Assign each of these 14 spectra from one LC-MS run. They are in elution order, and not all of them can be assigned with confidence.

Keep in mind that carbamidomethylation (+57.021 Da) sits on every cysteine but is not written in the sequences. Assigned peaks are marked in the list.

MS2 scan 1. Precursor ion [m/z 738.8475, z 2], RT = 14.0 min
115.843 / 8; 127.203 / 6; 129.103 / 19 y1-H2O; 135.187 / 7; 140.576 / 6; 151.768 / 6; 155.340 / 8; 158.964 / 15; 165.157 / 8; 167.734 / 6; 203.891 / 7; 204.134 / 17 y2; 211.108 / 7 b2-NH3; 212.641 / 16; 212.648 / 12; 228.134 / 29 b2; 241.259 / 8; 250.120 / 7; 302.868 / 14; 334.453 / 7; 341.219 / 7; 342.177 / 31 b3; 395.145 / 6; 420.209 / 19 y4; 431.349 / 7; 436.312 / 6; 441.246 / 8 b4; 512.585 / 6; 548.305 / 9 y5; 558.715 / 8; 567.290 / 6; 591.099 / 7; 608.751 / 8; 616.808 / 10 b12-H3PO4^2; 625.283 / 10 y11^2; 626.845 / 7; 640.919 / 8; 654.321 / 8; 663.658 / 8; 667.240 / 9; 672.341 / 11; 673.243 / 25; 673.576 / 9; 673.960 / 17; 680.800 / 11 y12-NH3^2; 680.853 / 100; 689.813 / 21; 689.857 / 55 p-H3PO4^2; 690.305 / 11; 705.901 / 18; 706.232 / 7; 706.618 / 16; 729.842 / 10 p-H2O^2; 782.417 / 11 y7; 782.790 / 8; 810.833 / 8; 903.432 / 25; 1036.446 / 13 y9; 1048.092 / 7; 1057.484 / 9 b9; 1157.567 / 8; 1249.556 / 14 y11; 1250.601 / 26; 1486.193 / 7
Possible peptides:
#1 VQNVSS[Phospho]PHKSEGK (moderate, 80%)
#2 VQNVS[Phospho]SPHKSEGK (very weak, 20%)
The site of the modification is ambiguous.

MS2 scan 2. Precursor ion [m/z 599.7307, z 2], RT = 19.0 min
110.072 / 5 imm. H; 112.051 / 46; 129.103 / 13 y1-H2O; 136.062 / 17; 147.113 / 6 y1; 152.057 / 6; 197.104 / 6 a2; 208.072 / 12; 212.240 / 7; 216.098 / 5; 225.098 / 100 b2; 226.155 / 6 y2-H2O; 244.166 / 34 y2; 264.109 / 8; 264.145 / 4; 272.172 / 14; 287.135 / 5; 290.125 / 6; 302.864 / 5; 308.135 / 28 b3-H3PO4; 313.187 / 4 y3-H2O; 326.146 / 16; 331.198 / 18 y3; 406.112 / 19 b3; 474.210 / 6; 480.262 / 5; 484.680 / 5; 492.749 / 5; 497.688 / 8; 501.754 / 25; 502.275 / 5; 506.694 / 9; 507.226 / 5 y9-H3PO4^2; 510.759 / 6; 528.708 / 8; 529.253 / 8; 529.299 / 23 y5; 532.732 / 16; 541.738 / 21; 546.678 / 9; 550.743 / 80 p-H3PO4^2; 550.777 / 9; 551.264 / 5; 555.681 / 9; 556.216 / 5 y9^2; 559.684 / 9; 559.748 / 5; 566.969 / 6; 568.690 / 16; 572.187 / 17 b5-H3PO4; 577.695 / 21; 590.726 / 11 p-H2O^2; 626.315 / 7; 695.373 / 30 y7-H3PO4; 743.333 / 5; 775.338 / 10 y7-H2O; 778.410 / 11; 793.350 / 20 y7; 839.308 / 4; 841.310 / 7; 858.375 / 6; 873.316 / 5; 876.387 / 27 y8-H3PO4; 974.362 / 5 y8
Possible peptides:
#1 SHT[Phospho]PS[Phospho]PTSPK (very strong, 99%)

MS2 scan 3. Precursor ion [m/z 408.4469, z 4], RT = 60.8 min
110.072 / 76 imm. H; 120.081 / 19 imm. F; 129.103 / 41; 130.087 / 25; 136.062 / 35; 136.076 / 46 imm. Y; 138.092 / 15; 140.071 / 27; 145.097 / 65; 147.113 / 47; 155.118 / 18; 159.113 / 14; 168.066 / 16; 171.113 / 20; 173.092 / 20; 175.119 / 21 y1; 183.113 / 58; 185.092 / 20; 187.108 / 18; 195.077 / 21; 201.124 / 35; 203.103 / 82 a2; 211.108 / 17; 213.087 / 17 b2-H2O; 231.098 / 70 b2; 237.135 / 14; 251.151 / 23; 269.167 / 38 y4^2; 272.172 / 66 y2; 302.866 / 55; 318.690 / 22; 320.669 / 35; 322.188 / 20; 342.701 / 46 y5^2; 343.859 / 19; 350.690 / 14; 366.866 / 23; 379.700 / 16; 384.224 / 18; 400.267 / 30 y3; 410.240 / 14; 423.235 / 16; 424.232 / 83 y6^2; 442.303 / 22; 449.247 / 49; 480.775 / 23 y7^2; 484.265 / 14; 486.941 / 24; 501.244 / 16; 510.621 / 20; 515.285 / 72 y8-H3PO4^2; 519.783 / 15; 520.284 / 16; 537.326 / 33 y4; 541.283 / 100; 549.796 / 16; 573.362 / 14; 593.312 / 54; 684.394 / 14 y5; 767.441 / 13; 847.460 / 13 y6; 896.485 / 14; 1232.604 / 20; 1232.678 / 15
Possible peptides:
#1 TEVSSS[Phospho]IYFHKPR (moderate, 75%)
#2 TEVS[Phospho]SSIYFHKPR (very weak, 15%)
#3 TEVSS[Phospho]SIYFHKPR (very weak, 10%)
The site of the modification is ambiguous.

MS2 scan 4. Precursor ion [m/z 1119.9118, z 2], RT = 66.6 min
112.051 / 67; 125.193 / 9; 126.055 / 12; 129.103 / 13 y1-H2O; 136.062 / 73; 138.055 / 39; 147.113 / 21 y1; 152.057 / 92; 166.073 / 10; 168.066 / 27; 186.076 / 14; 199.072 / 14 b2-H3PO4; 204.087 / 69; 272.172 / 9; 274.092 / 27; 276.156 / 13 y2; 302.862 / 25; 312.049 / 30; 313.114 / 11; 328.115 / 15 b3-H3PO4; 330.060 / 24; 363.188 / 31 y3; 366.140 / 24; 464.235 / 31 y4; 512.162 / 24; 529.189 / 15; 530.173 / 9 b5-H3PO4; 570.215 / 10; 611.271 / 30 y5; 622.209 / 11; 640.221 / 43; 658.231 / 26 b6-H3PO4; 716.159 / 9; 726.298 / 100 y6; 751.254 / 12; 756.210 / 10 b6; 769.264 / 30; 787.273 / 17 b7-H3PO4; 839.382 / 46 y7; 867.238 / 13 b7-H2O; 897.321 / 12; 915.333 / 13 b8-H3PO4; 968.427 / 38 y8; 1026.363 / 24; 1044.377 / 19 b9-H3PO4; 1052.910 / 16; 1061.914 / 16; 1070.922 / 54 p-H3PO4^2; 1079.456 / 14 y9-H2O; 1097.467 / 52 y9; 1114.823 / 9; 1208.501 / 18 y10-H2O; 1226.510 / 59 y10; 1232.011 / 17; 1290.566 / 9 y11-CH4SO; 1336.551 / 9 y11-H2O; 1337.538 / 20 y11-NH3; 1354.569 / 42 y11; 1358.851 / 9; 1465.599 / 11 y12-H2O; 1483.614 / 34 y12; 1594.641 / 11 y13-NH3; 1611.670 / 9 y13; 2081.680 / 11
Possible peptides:
#1 ES[Phospho]ESDQEQEEEIDM[Oxidation]TSEK (moderate, 65%)
#2 ESES[Phospho]DQEQEEEIDM[Oxidation]TSEK (very weak, 30%)
The site of the modification is ambiguous.

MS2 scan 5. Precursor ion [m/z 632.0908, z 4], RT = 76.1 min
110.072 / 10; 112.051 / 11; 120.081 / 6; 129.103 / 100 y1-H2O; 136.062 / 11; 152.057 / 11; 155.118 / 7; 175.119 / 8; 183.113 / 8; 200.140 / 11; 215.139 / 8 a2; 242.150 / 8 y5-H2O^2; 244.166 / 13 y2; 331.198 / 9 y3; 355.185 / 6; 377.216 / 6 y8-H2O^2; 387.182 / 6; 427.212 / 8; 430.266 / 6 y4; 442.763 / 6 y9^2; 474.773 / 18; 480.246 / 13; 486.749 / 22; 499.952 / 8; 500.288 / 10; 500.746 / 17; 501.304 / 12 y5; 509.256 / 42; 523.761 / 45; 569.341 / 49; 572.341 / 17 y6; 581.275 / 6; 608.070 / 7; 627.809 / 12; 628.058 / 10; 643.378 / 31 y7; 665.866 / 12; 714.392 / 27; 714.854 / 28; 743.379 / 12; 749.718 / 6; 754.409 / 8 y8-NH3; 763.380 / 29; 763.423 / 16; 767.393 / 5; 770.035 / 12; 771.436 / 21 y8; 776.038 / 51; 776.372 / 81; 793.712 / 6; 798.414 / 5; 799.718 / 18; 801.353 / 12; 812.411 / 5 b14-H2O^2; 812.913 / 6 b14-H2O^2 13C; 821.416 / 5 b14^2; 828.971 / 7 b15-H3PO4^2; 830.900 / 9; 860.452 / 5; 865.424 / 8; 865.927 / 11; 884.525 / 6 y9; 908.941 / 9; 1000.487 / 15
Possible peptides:
#1 ELEKPIQSKPQS[Phospho]PVIQAAAVSPK (moderate, 65%)
#2 ELEKPIQS[Phospho]KPQSPVIQAAAVSPK (very weak, 25%)
The site of the modification is ambiguous.

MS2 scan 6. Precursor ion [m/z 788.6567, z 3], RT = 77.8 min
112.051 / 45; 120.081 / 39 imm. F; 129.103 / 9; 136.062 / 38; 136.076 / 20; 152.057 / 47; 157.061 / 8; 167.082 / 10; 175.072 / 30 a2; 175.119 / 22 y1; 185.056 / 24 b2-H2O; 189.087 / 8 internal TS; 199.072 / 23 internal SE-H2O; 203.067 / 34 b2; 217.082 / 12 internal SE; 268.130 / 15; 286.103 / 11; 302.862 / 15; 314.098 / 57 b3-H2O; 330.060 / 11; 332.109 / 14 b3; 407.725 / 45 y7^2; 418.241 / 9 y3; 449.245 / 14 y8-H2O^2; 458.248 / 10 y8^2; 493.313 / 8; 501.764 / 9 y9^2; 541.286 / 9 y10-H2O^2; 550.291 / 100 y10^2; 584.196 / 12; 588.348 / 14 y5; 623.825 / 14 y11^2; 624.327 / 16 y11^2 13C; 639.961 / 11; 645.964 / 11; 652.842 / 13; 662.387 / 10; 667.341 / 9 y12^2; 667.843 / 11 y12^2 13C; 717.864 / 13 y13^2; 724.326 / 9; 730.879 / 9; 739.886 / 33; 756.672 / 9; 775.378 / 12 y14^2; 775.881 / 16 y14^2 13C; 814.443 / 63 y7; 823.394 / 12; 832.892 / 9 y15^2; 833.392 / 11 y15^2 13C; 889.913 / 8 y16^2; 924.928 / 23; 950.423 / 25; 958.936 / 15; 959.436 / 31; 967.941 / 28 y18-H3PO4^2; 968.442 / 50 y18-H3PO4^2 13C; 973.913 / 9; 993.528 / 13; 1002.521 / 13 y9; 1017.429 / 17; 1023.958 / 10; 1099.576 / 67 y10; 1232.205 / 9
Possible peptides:
#1 DSESS[Phospho]NDDTSFPSTPEGIKDR (moderate, 70%)
#2 DSES[Phospho]SNDDTSFPSTPEGIKDR (very weak, 25%)
The site of the modification is ambiguous.

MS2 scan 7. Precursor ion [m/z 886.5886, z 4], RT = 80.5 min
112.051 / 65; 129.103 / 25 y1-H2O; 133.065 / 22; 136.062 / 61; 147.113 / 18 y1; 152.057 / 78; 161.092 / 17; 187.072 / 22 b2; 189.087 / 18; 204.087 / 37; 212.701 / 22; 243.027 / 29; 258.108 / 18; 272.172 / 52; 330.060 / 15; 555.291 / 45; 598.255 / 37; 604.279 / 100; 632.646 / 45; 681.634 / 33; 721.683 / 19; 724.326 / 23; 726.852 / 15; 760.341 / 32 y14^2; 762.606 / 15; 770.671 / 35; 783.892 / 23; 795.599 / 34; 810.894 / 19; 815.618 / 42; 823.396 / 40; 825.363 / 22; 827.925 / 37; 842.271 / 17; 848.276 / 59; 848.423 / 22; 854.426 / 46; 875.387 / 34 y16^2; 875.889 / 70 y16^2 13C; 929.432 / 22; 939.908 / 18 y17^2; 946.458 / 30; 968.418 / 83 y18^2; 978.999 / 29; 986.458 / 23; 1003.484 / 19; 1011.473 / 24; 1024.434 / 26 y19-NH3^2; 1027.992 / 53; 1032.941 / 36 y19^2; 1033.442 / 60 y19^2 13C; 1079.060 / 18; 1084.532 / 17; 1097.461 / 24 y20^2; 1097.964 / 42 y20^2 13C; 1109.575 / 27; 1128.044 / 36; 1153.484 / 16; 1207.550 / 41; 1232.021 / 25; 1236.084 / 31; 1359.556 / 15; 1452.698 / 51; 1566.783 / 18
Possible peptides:
#1 EGS[Phospho]S[Phospho]EKEEGEQEEGETEAEAEGEEAEAKEEK (strong, 90%)

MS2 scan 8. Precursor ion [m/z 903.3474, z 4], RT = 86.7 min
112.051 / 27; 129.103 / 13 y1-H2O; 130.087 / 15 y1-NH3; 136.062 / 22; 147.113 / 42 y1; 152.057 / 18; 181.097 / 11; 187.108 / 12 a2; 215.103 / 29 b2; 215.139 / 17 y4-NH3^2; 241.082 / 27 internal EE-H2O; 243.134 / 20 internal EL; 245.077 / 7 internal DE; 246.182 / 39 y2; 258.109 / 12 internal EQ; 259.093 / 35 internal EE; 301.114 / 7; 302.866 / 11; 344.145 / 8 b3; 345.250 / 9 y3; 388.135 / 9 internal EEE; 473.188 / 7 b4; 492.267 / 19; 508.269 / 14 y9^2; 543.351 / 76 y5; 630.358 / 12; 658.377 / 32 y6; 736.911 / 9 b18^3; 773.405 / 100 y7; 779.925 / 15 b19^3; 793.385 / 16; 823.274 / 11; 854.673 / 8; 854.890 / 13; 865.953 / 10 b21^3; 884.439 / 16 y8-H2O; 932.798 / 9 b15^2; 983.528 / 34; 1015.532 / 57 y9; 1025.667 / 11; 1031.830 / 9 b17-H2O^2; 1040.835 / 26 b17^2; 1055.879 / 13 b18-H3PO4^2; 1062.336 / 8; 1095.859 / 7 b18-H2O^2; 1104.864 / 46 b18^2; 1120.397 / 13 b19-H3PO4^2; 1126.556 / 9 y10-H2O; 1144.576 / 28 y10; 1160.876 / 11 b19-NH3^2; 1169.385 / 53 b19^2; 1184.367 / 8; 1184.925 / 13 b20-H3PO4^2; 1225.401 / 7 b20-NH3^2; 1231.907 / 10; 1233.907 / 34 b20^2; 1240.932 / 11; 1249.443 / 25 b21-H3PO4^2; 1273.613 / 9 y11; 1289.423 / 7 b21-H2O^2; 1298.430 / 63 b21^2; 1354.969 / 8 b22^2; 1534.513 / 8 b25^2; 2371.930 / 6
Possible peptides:
#1 VDEEDS[Phospho]DEESHHDEMSEQEEELEDDPTVVK (weak, 50%)
#2 VDEEDSDEES[Phospho]HHDEMSEQEEELEDDPTVVK (weak, 45%)
The site of the modification is ambiguous.

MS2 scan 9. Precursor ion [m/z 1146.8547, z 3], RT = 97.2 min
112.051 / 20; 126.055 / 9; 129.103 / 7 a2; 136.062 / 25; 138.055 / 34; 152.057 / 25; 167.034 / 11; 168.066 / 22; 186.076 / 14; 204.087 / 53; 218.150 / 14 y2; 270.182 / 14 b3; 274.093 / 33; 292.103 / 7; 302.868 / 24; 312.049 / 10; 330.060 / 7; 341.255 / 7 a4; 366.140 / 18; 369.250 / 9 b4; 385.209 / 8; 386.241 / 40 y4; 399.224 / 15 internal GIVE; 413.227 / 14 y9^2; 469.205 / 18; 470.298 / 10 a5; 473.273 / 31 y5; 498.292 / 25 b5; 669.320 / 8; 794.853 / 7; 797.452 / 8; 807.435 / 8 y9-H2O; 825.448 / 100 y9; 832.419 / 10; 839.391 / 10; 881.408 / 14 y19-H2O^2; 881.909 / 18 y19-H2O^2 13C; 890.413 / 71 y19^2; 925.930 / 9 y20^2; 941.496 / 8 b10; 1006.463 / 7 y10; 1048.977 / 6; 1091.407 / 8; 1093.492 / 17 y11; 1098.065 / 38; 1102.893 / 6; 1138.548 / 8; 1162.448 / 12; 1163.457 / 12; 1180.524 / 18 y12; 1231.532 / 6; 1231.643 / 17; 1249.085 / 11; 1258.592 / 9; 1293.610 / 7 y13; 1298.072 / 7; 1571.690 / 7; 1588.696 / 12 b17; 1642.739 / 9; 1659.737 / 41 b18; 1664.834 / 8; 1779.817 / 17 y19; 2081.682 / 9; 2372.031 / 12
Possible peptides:
#1 VGIVEPSSATSGDSDDAAPSGSGTLSST[Phospho]PPSASPAAK (strong, 85%)

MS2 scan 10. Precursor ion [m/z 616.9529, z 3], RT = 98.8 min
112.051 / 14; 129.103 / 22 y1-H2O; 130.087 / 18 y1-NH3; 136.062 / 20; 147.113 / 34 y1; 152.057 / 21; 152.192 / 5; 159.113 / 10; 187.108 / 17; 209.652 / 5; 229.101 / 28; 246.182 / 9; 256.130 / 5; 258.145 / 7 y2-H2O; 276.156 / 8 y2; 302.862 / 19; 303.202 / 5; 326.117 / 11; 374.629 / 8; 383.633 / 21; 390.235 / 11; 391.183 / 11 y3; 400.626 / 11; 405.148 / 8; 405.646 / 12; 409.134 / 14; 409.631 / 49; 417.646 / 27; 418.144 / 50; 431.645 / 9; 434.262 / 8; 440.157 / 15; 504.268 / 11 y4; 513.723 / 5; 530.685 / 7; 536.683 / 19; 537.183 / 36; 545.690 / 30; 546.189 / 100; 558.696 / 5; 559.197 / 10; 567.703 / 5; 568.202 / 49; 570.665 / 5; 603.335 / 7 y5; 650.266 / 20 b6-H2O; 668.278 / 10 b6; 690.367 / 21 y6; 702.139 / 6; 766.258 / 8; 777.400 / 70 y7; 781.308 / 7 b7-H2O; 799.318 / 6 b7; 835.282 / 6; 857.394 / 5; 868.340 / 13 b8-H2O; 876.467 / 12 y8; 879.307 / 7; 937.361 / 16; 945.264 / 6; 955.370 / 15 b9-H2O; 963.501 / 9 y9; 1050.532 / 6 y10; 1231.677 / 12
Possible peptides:
#1 RGS[Phospho]ISSMSSVSSVLDEK (weak, 55%)
#2 RGSIS[Phospho]SMSSVSSVLDEK (very weak, 35%)
#3 RGSISS[Phospho]MSSVSSVLDEK (very weak, 5%)
The site of the modification is ambiguous.

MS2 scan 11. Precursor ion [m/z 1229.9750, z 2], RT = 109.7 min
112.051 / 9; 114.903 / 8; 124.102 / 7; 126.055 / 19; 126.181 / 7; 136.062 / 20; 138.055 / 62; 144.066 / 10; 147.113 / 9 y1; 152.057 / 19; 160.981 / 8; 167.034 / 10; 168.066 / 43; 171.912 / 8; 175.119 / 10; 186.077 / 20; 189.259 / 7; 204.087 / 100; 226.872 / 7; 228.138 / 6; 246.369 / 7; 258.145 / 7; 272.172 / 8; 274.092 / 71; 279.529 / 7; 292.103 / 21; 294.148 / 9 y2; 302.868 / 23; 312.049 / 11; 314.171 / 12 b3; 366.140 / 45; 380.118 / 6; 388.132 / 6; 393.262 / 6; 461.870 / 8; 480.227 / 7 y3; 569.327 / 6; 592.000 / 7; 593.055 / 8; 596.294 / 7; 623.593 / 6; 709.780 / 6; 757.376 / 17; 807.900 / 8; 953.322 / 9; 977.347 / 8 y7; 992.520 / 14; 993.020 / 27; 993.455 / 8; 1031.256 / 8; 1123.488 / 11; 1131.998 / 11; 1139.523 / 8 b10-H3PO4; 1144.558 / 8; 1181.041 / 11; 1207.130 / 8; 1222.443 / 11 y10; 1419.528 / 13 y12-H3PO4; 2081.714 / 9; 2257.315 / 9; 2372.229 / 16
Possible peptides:
#1 IAELEEEQS[Phospho]QGSTTNS[Phospho]DWM[Oxidation]K (moderate, 65%)
#2 IAELEEEQS[Phospho]QGSTT[Phospho]NSDWM[Oxidation]K (very weak, 15%)
The site of the modification is ambiguous.

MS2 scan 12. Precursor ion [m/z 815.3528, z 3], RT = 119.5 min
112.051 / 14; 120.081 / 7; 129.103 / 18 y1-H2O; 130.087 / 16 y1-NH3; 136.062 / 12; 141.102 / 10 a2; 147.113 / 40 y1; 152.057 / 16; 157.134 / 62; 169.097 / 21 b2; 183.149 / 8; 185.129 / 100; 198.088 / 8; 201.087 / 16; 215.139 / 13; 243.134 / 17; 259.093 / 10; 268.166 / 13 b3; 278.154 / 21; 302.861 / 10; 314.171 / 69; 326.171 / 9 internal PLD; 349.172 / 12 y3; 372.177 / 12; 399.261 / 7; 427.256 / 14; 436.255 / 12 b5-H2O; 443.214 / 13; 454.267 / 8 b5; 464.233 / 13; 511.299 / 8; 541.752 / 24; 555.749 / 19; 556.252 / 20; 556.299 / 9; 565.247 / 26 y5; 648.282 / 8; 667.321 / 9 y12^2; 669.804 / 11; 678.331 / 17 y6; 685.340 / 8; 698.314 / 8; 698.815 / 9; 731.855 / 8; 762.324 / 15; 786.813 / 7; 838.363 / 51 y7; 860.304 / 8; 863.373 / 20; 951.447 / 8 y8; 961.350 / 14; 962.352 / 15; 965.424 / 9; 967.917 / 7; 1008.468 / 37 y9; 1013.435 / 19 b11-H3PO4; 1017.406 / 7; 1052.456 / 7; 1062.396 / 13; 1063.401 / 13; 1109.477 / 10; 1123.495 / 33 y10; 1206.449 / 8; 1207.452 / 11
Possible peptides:
#1 APVSVSCGGES[Phospho]PLDGICLSESDK (moderate, 80%)
#2 APVSVS[Phospho]CGGESPLDGICLSESDK (very weak, 15%)
The site of the modification is ambiguous.

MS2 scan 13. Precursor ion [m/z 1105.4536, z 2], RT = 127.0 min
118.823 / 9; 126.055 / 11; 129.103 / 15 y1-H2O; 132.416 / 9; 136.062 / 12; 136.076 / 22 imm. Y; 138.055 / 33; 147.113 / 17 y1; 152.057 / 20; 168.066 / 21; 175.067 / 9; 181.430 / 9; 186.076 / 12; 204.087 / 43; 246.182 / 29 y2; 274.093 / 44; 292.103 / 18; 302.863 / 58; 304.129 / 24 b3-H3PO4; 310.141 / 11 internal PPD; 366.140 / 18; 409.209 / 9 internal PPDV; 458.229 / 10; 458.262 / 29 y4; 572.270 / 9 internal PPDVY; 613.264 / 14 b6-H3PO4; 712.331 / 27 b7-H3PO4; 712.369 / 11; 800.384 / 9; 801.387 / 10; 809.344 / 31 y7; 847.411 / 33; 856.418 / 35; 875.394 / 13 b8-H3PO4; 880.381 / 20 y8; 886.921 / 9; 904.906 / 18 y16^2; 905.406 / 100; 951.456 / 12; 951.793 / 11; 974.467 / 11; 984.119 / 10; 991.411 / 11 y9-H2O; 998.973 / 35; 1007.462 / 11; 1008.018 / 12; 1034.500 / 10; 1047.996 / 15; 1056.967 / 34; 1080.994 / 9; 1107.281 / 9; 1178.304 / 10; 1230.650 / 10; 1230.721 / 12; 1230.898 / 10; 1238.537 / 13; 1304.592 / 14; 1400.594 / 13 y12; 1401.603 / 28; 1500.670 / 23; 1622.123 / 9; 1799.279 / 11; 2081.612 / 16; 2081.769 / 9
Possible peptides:
#1 YS[Phospho]APPDVYLDEAPSS[Phospho]PDVK (moderate, 70%)
#2 YS[Phospho]APPDVYLDEAPS[Phospho]SPDVK (very weak, 25%)
The site of the modification is ambiguous.

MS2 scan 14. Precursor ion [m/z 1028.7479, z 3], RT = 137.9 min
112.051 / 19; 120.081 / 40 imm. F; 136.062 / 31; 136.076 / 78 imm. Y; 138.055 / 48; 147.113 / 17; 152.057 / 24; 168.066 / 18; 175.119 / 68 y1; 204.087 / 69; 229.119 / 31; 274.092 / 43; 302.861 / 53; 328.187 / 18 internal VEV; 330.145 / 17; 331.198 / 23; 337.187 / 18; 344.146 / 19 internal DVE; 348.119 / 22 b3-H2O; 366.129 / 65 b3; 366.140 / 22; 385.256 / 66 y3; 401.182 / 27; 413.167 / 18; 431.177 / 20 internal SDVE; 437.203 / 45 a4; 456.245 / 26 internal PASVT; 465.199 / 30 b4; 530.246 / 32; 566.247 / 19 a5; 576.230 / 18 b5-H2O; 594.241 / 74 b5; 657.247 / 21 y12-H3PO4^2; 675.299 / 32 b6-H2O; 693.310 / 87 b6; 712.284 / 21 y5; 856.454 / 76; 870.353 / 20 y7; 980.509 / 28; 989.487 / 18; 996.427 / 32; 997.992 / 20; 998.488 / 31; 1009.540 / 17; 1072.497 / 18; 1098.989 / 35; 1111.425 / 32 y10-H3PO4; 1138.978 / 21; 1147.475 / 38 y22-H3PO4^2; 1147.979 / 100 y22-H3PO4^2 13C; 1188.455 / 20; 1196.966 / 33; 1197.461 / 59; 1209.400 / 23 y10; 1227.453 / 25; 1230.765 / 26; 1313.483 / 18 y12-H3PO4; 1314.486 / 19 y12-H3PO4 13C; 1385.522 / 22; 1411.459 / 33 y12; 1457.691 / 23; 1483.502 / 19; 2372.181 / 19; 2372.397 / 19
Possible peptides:
#1 YSDVEVPASVTGYSFASDGDS[Phospho]GTCS[Phospho]PLR (strong, 85%)

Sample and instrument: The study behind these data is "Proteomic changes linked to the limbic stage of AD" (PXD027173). The sample was sourced from Homo sapiens. Proteins were subjected to digestion with trypsin. MS instrument: Q Exactive HF | fragmentation: HCD.